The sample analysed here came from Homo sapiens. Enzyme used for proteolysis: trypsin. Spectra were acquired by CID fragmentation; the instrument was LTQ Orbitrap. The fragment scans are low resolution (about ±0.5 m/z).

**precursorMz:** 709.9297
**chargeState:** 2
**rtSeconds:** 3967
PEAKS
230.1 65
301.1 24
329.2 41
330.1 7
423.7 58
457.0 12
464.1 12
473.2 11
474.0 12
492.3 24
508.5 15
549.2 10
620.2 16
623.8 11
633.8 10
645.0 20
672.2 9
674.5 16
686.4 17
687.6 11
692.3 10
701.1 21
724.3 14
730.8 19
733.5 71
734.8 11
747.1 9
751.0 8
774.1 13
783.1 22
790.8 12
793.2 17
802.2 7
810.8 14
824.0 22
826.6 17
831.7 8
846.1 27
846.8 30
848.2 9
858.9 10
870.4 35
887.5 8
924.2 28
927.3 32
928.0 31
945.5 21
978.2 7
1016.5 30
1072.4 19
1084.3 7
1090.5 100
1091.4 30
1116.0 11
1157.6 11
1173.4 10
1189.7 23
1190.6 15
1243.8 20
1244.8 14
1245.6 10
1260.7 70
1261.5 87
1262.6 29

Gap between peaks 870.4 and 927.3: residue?
Delta = 56.9; match: glycine (G) (residue mass 57.0).

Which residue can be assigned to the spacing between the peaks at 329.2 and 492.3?
Delta = 163.1; match: tyrosine (Y) (residue mass 163.1).

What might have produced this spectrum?
[TMT6plex]-VYGAILVAVER (0.99)

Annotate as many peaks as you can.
[(474.0, "y4"), (686.4, "y6"), (870.4, "y8"), (927.3, "y9"), (1090.5, "y10"), (329.2, "b1"), (492.3, "b2"), (549.2, "b3"), (620.2, "b4"), (733.5, "b5"), (945.5, "b7"), (1016.5, "b8"), (1072.4, "y10-H2O"), (301.1, "a1"), (464.1, "a2 or y9^2"), (701.1, "p-H2O^2"), (1091.4, "y10 isotope")]

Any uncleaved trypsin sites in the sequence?
Zero missed sites.

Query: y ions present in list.
y4, y6, y8, y9 and y10.

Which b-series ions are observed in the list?
b1, b2, b3, b4, b5, b7 and b8.

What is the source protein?
TAF6-like RNA polymerase II p300/CBP-associated factor-associated factor 65 kDa subunit 6L (TAF6L, Q9Y6J9), residues 358 to 368.